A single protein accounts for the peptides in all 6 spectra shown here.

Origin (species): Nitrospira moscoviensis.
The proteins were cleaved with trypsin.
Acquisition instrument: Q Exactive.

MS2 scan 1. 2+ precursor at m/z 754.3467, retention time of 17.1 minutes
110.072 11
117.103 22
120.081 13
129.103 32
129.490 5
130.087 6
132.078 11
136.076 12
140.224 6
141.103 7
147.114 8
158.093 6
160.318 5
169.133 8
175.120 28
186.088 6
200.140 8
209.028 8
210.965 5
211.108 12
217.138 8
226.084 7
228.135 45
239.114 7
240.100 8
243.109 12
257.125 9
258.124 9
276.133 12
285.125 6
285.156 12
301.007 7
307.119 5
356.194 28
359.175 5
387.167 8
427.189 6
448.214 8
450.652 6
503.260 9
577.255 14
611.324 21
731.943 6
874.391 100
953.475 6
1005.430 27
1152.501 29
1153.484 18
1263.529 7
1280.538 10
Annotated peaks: 175.12 = y1 +R; 448.21 = y4 +GSE; 577.26 = y5 +E; 874.39 = y8 +PAE; 1005.43 = y9 +M; 1152.50 = y10 +F; 1280.54 = y11 +Q; 228.14 = b2 +VQ; 356.19 = b3 +Q; 503.26 = b4 +F; 158.09 = y1-NH3; 1263.53 = y11-NH3; 211.11 = b2-NH3; 200.14 = a2; 257.13 = int(QQ); 276.13 = int(QF); 120.08 = imm F
Candidate: VQQFMPAEEGSER - almost certain, 99%

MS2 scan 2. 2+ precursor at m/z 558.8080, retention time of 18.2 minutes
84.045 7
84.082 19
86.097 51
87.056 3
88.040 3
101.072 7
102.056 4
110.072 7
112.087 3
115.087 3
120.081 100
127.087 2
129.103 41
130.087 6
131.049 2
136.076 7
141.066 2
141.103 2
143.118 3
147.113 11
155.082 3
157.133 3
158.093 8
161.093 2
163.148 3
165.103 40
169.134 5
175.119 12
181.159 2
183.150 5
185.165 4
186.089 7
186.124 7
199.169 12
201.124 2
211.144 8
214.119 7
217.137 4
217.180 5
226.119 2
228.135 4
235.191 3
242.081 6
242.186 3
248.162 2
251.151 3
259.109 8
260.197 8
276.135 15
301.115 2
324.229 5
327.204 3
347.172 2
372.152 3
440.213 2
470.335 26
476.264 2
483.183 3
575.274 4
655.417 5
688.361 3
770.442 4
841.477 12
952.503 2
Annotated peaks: 147.11 = y1 +K; 260.20 = y2 +L; 470.34 = y4 +PL; 655.42 = y6 +GQ; 770.44 = y7 +D; 841.48 = y8 +A; 276.14 = b2 +FQ; 347.17 = b3 +A; 129.10 = y1-H2O; 130.09 = y1-NH3; 242.19 = y2-H2O; 476.26 = y9-H2O^2+; 259.11 = b2-NH3; 158.09 = int(GQ-CO); 183.15 = int(PL-CO); 186.09 = int(GQ); 211.14 = int(PL); 226.12 = int(QP); 301.12 = int(DGQ); 324.23 = int(PLL); 372.15 = int(QADG); 84.05 = imm Q-NH3; 84.08 = imm K-NH3; 86.10 = imm L/I; 88.04 = imm D; 101.07 = imm Q; 120.08 = imm F
Candidate: FQADGQPLLK - almost certain, 99%

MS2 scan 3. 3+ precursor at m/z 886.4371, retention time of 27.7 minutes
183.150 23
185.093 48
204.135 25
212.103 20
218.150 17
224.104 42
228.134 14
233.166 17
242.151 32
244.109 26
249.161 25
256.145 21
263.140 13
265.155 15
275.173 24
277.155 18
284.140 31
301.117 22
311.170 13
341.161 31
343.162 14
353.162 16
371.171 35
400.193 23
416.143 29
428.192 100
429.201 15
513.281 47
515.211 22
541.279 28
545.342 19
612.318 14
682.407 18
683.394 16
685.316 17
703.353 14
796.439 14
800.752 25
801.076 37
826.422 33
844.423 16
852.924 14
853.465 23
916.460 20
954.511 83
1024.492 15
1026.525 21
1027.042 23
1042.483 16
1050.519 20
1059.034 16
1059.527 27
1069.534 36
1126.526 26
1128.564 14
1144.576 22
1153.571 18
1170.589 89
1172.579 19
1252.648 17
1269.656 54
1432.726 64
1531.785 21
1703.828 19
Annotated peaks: 545.34 = y4; 682.41 = y5 +H; 796.44 = y6 +N; 853.47 = y7 +G; 954.51 = y8 +T; 1069.53 = y9 +D; 1170.59 = y10 +T; 1269.66 = y11 +V; 1432.73 = y12 +Y; 1531.79 = y13 +V; 1703.83 = y15 +GD; 916.46 = y17^2+ +GA; 1059.03 = y20^2+ +AVD; 185.09 = b2 +SP; 371.17 = b3 +W; 428.19 = b4 +G; 541.28 = b5 +I; 612.32 = b6 +A; 826.42 = b8 +VD; 1126.53 = b12; 1153.57 = y10-NH3; 1252.65 = y11-NH3; 1050.52 = y20-NH3^2+; 353.16 = b3-H2O; 513.28 = a5; 242.15 = int(GIA); 244.11 = int(WG); 256.15 = int(PW-CO); 263.14 = int(VY); 284.14 = int(PW); 301.12 = int(DGAG); 341.16 = int(PWG); 343.16 = int(AVDG); 1059.53 = y20^2+ M+1
Candidate: SPWGIAVDGAGDVYVTDTGNHRIEK - almost certain, 99%

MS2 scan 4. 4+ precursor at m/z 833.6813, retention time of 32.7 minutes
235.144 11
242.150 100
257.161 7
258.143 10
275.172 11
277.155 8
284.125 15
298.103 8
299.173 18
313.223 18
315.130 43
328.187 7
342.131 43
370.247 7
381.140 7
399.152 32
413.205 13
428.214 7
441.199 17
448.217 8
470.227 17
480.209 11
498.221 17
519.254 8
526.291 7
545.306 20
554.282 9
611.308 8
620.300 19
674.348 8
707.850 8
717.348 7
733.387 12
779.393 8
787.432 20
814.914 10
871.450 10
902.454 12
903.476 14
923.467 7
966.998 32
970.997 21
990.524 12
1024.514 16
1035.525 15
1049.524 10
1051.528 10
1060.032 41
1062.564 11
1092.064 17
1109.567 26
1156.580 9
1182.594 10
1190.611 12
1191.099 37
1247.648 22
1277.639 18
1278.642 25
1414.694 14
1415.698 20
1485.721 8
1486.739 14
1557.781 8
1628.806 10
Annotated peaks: 275.17 = y2 +QK; 545.31 = y5 +GNV; 674.35 = y6 +E; 787.43 = y7 +L; 902.45 = y8 +D; 1049.52 = y9 +F; 967.00 = y17^2+; 1024.51 = y18^2+ +D; 1060.03 = y19^2+ +A; 1109.57 = y20^2+ +V; 1191.10 = y21^2+ +Y; 1247.65 = y22^2+ +L; 242.15 = b3 +GLA; 1486.74 = b15; 257.16 = y2-H2O; 258.14 = y2-NH3; 1051.53 = y19-NH3^2+; 1182.59 = y21-NH3^2+; 277.16 = int(LY); 284.13 = int(GPE); 328.19 = int(DVL); 342.13 = int(PED); 399.15 = int(GPED); 441.20 = int(PEDV); 554.28 = int(PEDVL); 717.35 = int(PEDVLY)
Candidate: GLAVGPEDVLYVADSGNNRVQKFDLEGNVQK - almost certain, 99%
Likely interfering peptide: NAELEAQLAAAHSEASGLLTASGER, 3+, precursor 832.75. Ions: 315.13 = b3; 428.21 = b4; 448.22 = y4; 519.25 = y5; 620.30 = y6; 733.39 = y7; 990.52 = y10; 1190.61 = y12; 1277.64 = y13; 1414.69 = y14

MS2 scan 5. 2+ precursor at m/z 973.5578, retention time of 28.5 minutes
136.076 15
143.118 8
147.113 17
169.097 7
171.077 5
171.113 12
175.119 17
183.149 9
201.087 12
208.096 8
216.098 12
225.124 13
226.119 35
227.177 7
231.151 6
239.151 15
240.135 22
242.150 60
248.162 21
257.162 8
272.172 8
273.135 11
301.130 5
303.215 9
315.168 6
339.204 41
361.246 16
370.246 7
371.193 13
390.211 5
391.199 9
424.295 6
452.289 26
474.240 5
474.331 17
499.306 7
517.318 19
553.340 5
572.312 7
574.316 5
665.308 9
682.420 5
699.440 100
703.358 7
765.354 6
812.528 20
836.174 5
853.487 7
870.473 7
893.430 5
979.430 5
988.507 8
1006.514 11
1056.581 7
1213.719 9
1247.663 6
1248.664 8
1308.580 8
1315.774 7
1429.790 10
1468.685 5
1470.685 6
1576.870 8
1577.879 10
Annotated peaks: 147.11 = y1 +K; 248.16 = y2 +T; 361.25 = y3 +L; 474.33 = y4 +L; 699.44 = y6 +PQ; 812.53 = y7 +L; 1213.72 = y11; 1429.79 = y13 +DT; 1576.87 = y14 +F; 242.15 = b2 +IQ; 370.25 = b3 +K; 517.32 = b4 +F; 1247.66 = b11; 682.42 = y6-NH3; 225.12 = b2-NH3; 499.31 = b4-H2O; 216.10 = int(TN); 226.12 = int(PQ); 227.18 = int(LL); 257.16 = int(QK); 315.17 = int(TNV); 339.20 = int(LPQ); 391.20 = int(KFD); 452.29 = int(LPQL); 553.34 = int(PQLLT); 1248.66 = b11 M+1; 1577.88 = y14 M+1
Candidate: IQKFDTSTNVLPQLLTK - almost certain, 99%

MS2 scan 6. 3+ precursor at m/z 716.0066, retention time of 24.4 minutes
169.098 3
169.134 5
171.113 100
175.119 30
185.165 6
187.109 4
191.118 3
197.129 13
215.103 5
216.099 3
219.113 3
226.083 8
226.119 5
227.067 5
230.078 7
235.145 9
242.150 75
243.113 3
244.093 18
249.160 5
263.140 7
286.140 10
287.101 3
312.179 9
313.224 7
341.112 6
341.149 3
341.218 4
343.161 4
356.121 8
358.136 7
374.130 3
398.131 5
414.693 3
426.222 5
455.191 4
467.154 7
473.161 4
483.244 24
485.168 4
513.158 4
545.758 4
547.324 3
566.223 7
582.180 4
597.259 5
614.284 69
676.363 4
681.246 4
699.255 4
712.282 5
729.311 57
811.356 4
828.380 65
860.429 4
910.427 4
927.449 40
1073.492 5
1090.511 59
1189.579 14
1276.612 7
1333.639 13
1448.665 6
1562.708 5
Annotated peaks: 175.12 = y1 +R; 312.18 = y2 +H; 426.22 = y3 +N; 483.24 = y4 +G; 614.28 = y5 +M; 729.31 = y6 +D; 828.38 = y7 +V; 414.69 = y7^2+; 927.45 = y8 +V; 1090.51 = y9 +Y; 545.76 = y9^2+; 1189.58 = y10 +V; 1276.61 = y11 +S; 1333.64 = y12 +G; 1448.67 = y13 +D; 1562.71 = y14 +N; 171.11 = b2 +GI; 242.15 = b3 +A; 341.22 = b4 +V; 597.26 = y5-NH3; 712.28 = y6-NH3; 811.36 = y7-NH3; 910.43 = y8-NH3; 1073.49 = y9-NH3; 313.22 = a4; 169.10 = int(SV-H2O); 187.11 = int(SV); 215.10 = int(VD); 216.10 = int(DQ-CO); 230.08 = int(ND); 235.15 = int(VY-CO); 244.09 = int(DQ); 263.14 = int(VY); 286.14 = int(AVD); 287.10 = int(NDG); 343.16 = int(VDQ); 358.14 = int(DQN); 374.13 = int(NDGS); 473.16 = int(DQND)
Candidate: GIAVDQNDGSVYVVDMGNHR - almost certain, 99%

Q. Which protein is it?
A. Putative NHL repeat protein (NITMOv2_1342, A0A0K2G9Z7).

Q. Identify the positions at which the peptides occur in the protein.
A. GLAVGPEDVLYVADSGNNRVQKFDLEGNVQK (222-252), FQADGQPLLK (296-305), GIAVDQNDGSVYVVDMGNHR (829-848), IQKFDTSTNVLPQLLTK (849-865), SPWGIAVDGAGDVYVTDTGNHRIEK (888-912), VQQFMPAEEGSER (957-969).

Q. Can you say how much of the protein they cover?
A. Out of 989 residues, 116; that is 12%.